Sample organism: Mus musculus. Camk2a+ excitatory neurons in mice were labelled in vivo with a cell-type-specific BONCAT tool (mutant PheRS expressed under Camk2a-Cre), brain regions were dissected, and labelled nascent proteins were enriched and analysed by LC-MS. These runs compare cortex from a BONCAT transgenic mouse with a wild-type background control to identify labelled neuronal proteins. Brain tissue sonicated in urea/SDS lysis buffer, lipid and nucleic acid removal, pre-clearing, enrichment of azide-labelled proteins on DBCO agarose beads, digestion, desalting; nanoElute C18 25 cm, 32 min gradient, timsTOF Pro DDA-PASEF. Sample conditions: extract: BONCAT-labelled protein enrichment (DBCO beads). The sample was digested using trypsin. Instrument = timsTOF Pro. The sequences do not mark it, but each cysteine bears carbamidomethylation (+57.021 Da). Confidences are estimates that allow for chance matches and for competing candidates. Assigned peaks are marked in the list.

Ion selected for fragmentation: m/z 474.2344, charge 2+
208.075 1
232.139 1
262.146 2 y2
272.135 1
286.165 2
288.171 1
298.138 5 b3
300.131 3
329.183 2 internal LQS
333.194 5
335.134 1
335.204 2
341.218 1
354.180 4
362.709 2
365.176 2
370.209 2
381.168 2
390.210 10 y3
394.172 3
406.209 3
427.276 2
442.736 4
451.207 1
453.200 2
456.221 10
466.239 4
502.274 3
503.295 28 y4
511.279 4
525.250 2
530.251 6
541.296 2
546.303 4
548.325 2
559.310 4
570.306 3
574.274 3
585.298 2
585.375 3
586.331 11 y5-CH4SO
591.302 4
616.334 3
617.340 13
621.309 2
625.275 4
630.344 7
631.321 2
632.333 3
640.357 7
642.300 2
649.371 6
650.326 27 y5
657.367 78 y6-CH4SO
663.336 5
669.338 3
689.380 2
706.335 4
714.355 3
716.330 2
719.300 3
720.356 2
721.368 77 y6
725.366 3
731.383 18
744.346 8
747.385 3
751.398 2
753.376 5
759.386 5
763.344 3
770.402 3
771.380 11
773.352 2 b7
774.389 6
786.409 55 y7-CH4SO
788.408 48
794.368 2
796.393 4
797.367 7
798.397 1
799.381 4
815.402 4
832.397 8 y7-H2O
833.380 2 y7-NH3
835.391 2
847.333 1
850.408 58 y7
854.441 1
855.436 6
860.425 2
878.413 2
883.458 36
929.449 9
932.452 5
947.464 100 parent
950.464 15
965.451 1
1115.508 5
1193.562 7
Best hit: PEAM[Oxidation]LQSR
Probability: 99%
Calculated monoisotopic mass: 946.4542 Da; Precursor mass error: +0.0 ppm; Matched intensity: 53%; Source protein: Band 4.1-like protein 1 (Epb41l1, Q9Z2H5); Taxon: Mus musculus; Cleavage: one end was not made by the enzyme; Order not fixed by the main ion series: none